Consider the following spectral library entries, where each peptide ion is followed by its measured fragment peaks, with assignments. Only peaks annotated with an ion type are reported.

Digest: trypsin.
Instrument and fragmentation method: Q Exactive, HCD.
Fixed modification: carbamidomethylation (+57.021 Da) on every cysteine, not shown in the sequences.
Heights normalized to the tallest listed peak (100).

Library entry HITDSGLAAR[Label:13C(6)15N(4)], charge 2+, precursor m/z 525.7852
110.072; 100 [immonium H] | 185.127; 24 [y1] | 223.156; 83 [a2] | 251.150; 32 [b2] | 584.343; 23 [y6] |
699.367; 3 [y7] | 800.415; 69 [y8] | 913.501; 21 [y9]
Reliability: 99%